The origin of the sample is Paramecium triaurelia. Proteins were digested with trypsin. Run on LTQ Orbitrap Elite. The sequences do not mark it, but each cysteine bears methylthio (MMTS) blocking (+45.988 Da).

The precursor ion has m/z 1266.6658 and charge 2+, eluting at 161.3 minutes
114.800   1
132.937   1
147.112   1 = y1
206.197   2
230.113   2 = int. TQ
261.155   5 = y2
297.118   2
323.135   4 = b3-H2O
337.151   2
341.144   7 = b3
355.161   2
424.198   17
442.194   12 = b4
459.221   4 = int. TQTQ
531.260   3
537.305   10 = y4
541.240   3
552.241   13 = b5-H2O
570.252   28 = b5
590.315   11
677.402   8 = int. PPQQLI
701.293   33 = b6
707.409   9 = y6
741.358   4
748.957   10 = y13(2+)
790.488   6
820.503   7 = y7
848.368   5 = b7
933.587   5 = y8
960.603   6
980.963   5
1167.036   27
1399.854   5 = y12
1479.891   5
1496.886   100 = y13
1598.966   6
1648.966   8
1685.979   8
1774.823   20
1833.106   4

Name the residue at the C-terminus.
The residue is lysine (K).

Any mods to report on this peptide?
Yep: cyclisation to pyroglutamate on the N-terminus.

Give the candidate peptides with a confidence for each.
[-17.0265]-QTQTQMFSTPPQQLILGIIYNK [firm, 99%]

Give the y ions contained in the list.
y1, y2, y4, y6, y7, y8, y12 and y13.

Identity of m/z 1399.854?
What appears at m/z 1399.854 is y12, namely the last 12 residues (PQQLILGIIYNK), charge 1+.

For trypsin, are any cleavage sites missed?
It has none.

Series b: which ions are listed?
b3, b4, b5, b6 and b7.